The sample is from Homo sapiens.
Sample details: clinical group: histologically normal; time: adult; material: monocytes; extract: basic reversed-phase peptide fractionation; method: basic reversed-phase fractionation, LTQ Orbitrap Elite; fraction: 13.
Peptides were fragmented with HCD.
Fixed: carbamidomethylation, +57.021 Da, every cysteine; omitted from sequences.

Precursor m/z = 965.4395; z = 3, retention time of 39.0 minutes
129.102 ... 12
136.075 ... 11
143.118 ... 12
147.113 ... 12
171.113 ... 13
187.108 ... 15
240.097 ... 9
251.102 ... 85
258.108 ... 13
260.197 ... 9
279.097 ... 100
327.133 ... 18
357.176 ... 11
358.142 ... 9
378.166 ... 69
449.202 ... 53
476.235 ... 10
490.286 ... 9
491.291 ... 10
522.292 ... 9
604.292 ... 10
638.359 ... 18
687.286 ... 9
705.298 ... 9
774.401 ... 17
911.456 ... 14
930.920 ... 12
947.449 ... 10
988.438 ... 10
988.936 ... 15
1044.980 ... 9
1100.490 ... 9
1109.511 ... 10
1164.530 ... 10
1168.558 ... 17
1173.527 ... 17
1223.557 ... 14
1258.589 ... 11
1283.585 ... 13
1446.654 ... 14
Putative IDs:
1. DYVAVEQLDGDNKYDAGEHGLQEAEK selected as M+1, probability 75%
2. DYVAVEQ(deam)LDGDNKYDAGEHGLQEAEK, probability 15%
Deamidation and a 13C precursor both add about 1 Da.
Source protein: Ubiquitin carboxyl-terminal hydrolase 7 (USP7, Q93009)
Location: 366-391
Protein's organism: Homo sapiens
Observed mass: 2893.297 Da (M+1 peak)
Assigned peaks (top candidate):
129.102 ... 12 <y1-18>
136.075 ... 11 <immonium Y>
143.118 ... 12 <internal VA-28>
147.113 ... 12 <y1>
171.113 ... 13 <internal VA>
187.108 ... 15 <?>
240.097 ... 9 <internal EQ-18>
251.102 ... 85 <a2>
258.108 ... 13 <internal EQ>
260.197 ... 9 <?>
279.097 ... 100 <b2>
327.133 ... 18 <?>
357.176 ... 11 <internal VEQ>
358.142 ... 9 <?>
378.166 ... 69 <b3>
449.202 ... 53 <b4>
476.235 ... 10 <y4>
490.286 ... 9 <?>
491.291 ... 10 <?>
522.292 ... 9 <?>
604.292 ... 10 <y5>
638.359 ... 18 <?>
687.286 ... 9 <?>
705.298 ... 9 <?>
774.401 ... 17 <y7>
911.456 ... 14 <y8>
930.920 ... 12 <y17^2+>
947.449 ... 10 <?>
988.438 ... 10 <y18^2+>
988.936 ... 15 <y18^2+ isotope>
1044.980 ... 9 <y19^2+>
1100.490 ... 9 <y20-17^2+>
1109.511 ... 10 <?>
1164.530 ... 10 <y21-18^2+>
1168.558 ... 17 <y11>
1173.527 ... 17 <y21^2+>
1223.557 ... 14 <?>
1258.589 ... 11 <y23^2+>
1283.585 ... 13 <y12>
1446.654 ... 14 <y13>